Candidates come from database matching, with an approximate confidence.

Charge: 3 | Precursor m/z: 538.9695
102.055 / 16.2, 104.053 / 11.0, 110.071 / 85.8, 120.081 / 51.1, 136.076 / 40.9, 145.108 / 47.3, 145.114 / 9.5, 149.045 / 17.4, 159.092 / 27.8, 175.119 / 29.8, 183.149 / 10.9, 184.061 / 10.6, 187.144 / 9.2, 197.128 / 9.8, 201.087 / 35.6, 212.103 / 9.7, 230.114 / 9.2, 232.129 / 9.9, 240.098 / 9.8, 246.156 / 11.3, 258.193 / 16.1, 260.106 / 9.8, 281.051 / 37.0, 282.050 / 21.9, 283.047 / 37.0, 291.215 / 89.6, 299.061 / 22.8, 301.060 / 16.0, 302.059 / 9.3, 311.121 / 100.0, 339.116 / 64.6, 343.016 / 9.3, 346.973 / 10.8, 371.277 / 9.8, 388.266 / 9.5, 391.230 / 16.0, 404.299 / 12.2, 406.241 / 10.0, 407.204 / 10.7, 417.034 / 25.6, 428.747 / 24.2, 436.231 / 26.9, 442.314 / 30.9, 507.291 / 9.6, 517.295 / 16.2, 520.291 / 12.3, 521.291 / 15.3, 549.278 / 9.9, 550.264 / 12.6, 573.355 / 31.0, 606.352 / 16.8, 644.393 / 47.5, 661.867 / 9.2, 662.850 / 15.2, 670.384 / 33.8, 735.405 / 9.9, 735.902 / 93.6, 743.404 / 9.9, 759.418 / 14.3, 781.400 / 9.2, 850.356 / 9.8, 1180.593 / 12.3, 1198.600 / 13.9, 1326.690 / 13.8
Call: unknown

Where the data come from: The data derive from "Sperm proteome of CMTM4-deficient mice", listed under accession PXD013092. Derived from Mus musculus. Proteolysis: trypsin. Data were collected on Q Exactive.